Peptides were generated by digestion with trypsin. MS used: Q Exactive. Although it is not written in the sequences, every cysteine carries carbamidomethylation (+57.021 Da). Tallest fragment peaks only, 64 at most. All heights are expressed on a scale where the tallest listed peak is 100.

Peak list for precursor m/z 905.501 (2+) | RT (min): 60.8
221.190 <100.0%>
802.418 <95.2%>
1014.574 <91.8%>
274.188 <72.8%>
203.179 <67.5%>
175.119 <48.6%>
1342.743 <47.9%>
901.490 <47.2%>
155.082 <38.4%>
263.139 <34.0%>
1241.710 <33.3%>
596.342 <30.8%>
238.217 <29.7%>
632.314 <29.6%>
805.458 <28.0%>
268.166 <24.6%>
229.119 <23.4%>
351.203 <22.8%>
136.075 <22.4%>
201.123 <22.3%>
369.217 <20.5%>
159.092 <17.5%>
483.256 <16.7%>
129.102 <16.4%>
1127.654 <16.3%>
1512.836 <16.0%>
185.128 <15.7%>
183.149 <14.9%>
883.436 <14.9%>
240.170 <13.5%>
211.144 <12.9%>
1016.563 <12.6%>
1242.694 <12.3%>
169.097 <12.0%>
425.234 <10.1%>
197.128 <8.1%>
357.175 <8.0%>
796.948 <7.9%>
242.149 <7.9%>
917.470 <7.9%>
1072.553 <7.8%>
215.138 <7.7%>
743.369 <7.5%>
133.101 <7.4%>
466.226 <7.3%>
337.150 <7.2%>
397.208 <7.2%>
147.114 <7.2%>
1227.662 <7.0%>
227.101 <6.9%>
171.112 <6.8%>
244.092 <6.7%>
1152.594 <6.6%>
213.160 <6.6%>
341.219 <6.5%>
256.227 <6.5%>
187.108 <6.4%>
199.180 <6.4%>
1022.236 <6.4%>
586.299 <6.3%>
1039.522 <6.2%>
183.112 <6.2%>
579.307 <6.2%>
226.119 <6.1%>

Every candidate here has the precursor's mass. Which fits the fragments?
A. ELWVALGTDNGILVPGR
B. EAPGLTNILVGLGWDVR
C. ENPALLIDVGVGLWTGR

Option B, EAPGLTNILVGLGWDVR. Matched ions (b and y): 1 for A, 10 for B and 2 for C.

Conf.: 90%
Peaks accounted for:
y1: 175.119
y2: 274.188
y5: 632.314
y7: 802.418
y8: 901.490
y9: 1014.574
y10: 1127.654
y11: 1241.710
y12: 1342.743
y15²⁺: 805.458
y15-NH3²⁺: 796.948
b4-H2O: 337.150
internal PG: 155.082
internal AP: 169.097
internal GL: 171.112
internal LT-H2O: 197.128
internal LV: 213.160
internal LT: 215.138
internal APG: 226.119
internal PGL: 268.166
internal NIL: 341.219
internal PGLTN: 483.256
internal PGLTNI: 596.342
immonium W: 159.092